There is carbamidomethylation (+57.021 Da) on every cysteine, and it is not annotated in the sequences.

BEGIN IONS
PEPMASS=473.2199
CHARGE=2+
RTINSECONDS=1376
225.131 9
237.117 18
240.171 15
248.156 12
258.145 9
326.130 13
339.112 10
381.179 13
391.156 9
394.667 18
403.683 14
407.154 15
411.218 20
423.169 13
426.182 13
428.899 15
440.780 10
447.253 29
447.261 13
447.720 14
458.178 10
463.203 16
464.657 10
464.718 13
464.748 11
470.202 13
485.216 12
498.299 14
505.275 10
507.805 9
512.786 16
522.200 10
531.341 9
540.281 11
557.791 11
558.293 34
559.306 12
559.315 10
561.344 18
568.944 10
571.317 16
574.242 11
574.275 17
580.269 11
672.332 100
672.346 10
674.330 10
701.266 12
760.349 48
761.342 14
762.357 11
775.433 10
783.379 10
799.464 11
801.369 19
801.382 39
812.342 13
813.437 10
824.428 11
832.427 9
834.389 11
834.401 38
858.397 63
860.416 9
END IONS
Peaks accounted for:
- 672.332: y5
- 858.397: y7
- 801.382: y6
- 558.293: y4
- 411.218: y3
- 540.281: y4-H2O
- 783.379: y6-H2O
ID: SGENFTYK - 0.99
Mass error: +1.4 ppm
Cleavages seen: 5 of 7
Taxon: Candidatus Lokiarchaeum
Stretches of unproven order: T6-K8

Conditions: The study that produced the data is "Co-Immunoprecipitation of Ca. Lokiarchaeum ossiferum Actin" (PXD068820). The sample is from Candidatus Lokiarchaeum ossiferum. The sample: material: formaldehyde-crosslinked cell lysate; treatment: anti-Lokiactin antibody pull-down; extract: immunoprecipitation, on-bead digest. Enzyme: trypsin. Source instrument: timsTOF HT.